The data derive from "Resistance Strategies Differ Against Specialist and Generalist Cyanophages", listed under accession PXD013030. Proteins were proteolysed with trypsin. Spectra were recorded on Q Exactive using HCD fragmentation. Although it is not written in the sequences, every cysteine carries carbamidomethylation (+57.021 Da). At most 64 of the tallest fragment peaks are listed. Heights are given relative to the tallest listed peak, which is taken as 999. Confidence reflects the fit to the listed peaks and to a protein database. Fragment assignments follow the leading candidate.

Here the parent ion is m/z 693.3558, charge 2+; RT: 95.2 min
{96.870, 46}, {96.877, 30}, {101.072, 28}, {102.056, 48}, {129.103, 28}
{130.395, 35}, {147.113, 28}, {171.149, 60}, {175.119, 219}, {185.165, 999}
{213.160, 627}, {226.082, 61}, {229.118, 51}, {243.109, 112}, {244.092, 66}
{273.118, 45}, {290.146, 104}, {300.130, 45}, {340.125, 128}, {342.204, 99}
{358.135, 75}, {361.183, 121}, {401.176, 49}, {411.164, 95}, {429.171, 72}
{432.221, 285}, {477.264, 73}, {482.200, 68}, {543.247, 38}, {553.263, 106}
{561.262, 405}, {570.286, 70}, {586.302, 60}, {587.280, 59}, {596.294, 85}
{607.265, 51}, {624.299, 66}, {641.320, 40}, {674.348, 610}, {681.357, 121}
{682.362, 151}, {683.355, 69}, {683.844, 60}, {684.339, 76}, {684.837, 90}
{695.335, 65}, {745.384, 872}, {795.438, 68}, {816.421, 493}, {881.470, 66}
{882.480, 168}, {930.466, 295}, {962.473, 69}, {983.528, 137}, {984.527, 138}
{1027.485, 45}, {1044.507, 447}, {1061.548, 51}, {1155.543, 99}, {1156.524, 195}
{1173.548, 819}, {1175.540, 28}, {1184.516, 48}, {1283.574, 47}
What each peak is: 175.119 -> y1+ +R, 290.146 -> y2+ +D, 361.183 -> y3+ +A, 432.221 -> y4+ +A, 561.262 -> y5+ +E, 674.348 -> y6+ +L, 745.384 -> y7+ +A, 816.421 -> y8+ +A, 930.466 -> y9+ +N, 1044.507 -> y10+ +N, 1173.548 -> y11+ +E, 587.280 -> y11++, 213.160 -> b2+ +LV, 342.204 -> b3+ +E, 570.286 -> b5+ +NN, 641.320 -> b6+ +A, 273.118 -> y2-NH3+, 543.247 -> y5-H2O+, 1027.485 -> y10-NH3+, 1155.543 -> y11-H2O+, 1156.524 -> y11-NH3+, 553.263 -> b5-NH3+, 624.299 -> b6-NH3+, 695.335 -> b7-NH3+, 185.165 -> a2+, 684.837 -> prec-NH3++, 226.082 -> int(EN-H2O), 229.118 -> int(VE), 244.092 -> int(EN), 300.130 -> int(NNA), 340.125 -> int(ENN-H2O), 358.135 -> int(ENN), 429.171 -> int(ENNA), 102.056 -> E immonium
Match: LVENNAALEAADR - confident
Mods: none
Molecular formula: C57H96N18O22
Calculated monoisotopic mass: 1384.6947 Da
Precursor error: +1.7 ppm
Matched intensity: 79%
Measured neutral mass: 1384.697 Da
Another precursor seems to contribute: ASNQTSLGFGATTK/2 at m/z 691.85, with 147.113 -> y1+, 401.176 -> b4+, 477.264 -> y5+, 681.357 -> y7+, 881.470 -> y9+